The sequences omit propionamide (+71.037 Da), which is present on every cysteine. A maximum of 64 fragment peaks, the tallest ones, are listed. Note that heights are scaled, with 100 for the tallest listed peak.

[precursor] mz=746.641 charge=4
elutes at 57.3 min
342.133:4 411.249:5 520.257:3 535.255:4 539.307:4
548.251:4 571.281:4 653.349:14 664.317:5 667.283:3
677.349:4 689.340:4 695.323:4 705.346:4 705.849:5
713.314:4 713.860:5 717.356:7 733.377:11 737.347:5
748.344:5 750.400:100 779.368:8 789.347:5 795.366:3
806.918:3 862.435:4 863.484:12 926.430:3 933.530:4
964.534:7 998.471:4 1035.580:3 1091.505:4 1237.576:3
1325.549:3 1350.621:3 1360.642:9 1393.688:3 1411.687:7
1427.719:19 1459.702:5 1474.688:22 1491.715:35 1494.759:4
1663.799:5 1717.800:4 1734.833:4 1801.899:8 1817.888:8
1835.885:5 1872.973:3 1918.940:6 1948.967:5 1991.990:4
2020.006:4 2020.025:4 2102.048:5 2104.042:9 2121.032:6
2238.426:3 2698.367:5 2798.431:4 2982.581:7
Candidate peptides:
* LATPEDKQDIDKQYVGFATLPNQVHR	90%
Mods: none
Molecular formula: C132H207N37O42
Explained intensity: 45%
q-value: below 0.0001
From protein: Septin-5 (SEPTIN5, Q99719)
Protein positions: 11-36
Neutral mass: 2982.535 Da
Order not fixed by the main ion series: L1-T3, P4-D9, D11-G16, V24-R26
Ion assignments: 750.400 (y6); 653.349 (y5); 863.484 (y7); 733.377 (y6-NH3); 2104.042 (b19-NH3); 1801.899 (b16); 964.534 (y8); 2121.032 (b19); 1948.967 (b17); 2698.367 (y23); 411.249 (y3); 539.307 (y4); 2020.006 (b18); 713.314 (int(PEDKQD)); 535.255 (int(DKQY)); 998.471 (b9); 342.133 (int(PED)); 1035.580 (y9); 806.918 (y14-NH3++); 1872.973 (y16)

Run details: Source species: Homo sapiens. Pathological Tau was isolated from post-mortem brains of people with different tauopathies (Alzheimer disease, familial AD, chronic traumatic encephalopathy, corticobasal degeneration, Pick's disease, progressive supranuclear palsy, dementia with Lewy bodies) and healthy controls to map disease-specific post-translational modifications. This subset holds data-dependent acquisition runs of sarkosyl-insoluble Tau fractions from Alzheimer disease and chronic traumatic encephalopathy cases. Conditions of this sample: material: cerebral cortex; clinical group: chronic traumatic encephalopathy; extract: sarkosyl-insoluble fraction. Proteolysis: trypsin. Mass spectrometer used: timsTOF Pro.